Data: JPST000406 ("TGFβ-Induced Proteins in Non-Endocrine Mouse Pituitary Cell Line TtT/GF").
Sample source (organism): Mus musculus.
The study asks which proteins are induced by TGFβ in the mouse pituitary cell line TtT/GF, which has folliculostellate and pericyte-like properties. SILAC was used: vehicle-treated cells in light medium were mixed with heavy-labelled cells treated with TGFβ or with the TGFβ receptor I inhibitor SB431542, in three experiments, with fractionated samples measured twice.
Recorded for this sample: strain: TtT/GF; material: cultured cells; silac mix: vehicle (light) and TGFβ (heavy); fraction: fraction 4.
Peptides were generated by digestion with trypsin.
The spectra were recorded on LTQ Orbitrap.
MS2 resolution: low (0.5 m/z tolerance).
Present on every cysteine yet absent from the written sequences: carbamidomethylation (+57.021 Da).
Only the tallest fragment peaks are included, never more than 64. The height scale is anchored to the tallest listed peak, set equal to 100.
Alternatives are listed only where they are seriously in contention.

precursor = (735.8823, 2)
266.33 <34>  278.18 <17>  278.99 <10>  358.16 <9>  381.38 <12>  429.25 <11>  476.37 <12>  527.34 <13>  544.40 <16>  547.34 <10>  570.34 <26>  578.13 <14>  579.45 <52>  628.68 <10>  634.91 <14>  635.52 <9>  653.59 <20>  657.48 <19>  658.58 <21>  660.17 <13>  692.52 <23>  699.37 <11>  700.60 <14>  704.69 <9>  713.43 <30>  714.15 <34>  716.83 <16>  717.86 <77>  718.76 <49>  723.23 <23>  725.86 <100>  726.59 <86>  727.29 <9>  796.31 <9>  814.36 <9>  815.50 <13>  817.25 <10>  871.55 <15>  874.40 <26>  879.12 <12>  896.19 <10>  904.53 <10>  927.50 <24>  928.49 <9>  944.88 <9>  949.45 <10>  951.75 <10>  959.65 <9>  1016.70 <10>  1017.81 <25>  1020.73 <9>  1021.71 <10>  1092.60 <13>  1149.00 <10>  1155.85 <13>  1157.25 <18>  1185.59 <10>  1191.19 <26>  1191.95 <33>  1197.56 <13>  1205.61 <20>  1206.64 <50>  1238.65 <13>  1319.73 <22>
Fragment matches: 726.59 = prec-H2O(2+); 579.45 = y9(2+); 266.33 = y2; 570.34 = a5; 927.50 = b8; 1205.61 = b10; 657.48 = y5; 544.40 = y4; 700.60 = y11(2+); 527.34 = y4-NH3; 381.38 = y3; 699.37 = b6; 928.49 = b8+i; 814.36 = b7; 1020.73 = y8
Top hit: ALEHFTDLYDIK(+6.02)
Confidence: almost certain
Next best: none in contention
Mods: a heavy SILAC label on K12 | Calculated monoisotopic mass: 1469.7498 Da | Precursor error: +0.2 ppm | Cleavages seen: 8 of 11